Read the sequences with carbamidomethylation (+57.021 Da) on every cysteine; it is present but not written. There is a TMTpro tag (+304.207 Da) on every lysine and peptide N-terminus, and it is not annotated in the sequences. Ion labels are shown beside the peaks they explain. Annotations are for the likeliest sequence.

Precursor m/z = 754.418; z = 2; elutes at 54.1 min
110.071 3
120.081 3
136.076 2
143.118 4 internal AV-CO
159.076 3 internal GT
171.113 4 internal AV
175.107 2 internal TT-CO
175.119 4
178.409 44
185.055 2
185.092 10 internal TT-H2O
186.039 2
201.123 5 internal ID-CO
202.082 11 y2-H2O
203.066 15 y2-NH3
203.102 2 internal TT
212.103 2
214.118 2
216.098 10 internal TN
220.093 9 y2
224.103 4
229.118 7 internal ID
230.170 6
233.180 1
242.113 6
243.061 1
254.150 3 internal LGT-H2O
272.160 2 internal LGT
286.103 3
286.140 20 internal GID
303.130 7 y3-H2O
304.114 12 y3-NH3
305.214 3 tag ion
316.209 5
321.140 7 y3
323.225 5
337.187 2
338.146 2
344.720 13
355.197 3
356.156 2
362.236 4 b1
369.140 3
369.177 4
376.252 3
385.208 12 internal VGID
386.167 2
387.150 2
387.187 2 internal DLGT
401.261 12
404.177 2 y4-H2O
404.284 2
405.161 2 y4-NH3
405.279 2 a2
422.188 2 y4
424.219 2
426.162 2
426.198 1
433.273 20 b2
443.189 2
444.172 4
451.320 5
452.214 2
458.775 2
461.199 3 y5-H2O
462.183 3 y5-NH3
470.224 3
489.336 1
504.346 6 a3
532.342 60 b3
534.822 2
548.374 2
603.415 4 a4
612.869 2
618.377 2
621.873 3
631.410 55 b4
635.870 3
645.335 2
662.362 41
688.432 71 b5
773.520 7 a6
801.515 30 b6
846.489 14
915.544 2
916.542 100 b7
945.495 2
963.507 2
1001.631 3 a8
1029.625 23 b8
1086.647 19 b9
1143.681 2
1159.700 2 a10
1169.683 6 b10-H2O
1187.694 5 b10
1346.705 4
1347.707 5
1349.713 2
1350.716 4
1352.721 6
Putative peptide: GAVVGIDLGTTNS
Confidence in the match: 99%
Runners-up: none in contention
Share of listed intensity explained: 68%
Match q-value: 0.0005
Precursor neutral mass: 1506.821 Da

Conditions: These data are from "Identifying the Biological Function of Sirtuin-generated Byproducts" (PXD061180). The sample under study is from Homo sapiens. Sample details: strain: HCT116; material: cell lysate; extract: soluble fraction after 48-58 °C heat gradient; multiplexed treatments: water control, O-acetyl-ADP-ribose, ADP-ribose, nicotinamide, NAD, AMP (1 mM each). Protein digestion was performed with trypsin. Spectra were acquired by HCD fragmentation; the instrument was Orbitrap Fusion Lumos.